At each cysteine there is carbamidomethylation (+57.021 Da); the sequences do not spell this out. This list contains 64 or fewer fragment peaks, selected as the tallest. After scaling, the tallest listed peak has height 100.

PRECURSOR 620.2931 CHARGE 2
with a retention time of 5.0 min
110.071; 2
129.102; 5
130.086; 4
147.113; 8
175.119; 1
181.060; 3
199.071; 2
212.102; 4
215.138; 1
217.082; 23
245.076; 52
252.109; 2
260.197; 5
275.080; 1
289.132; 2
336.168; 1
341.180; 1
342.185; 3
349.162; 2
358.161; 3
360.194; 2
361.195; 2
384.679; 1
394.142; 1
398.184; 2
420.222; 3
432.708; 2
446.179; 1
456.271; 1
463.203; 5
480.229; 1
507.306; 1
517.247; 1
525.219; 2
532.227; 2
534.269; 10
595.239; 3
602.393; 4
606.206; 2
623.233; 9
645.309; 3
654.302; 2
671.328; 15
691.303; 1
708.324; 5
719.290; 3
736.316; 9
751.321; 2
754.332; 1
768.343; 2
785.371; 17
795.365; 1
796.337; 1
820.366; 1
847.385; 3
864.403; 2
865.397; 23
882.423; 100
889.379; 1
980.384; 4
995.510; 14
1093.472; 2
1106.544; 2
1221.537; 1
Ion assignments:
ion	m/z
y7	882.423
b2	245.076
a2	217.082
y7-NH3	865.397
y6	785.371
y5	671.328
y8	995.510
y4	534.269
internal PNHNCI	736.316
internal PNHNC	623.233
y1	147.113
y2	260.197
y1-H2O	129.102
internal PNHN	463.203
b8	980.384
internal PN	212.102
y1-NH3	130.086
b3	358.161
y3	420.222
y6-NH3	768.343
internal PNH	349.162
y9-H2O	1106.544
imm. H	110.071
internal NH	252.109
internal HNCI	525.219
b9	1093.472
y5-NH3	654.302
y5 2+	336.168
internal NC	275.080
y4-NH3	517.247
y6-NH3 2+	384.679
Best hit: DELPNHNCIK
Estimated probability: 0.99
Alternative assignments: n/a
Modified residues: only the fixed ones | Error: +0.2 ppm | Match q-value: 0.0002 | Neutral mass: 1238.572 Da | Order not shown by the fragments: D1-E2

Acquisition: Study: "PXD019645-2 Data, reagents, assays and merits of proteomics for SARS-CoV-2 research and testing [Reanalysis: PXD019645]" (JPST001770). enzyme=trypsin. Measured on Orbitrap Fusion Lumos.